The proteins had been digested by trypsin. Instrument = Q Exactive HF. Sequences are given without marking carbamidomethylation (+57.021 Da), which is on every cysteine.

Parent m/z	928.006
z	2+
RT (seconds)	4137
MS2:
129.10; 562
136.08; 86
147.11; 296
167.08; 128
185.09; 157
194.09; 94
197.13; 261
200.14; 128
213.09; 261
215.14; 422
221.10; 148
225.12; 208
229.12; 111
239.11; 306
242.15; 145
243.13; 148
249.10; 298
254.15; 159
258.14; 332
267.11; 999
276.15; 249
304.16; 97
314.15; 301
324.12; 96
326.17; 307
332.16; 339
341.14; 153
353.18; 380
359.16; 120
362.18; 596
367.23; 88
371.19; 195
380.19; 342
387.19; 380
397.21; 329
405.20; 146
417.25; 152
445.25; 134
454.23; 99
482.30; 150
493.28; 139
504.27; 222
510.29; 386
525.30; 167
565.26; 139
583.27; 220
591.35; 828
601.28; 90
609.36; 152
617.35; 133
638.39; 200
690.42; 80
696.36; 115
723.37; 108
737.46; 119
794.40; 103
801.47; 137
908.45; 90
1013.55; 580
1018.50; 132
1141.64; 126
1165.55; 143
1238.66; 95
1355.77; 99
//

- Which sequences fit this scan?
  1) ELQETLKPDLALVEEK (confidence 99%)

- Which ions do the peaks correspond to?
  129.10 (y1-H2O), 147.11 (y1), 215.14 (a2), 225.12 (b2-H2O), 243.13 (b2), 258.14 (y2-H2O), 276.15 (y2), 326.17 (internal PDL), 341.14 (internal QET-H2O), 353.18 (b3-H2O), 359.16 (internal QET), 371.19 (b3), 387.19 (y3-H2O), 397.21 (internal PDLA), 405.20 (y3), 504.27 (y4), 510.29 (internal PDLAL), 583.27 (b5-H2O), 601.28 (b5), 609.36 (internal PDLALV), 617.35 (y5), 696.36 (b6-H2O), 801.47 (y7), 1013.55 (y9), 1141.64 (y10), 1238.66 (b11), 1355.77 (y12)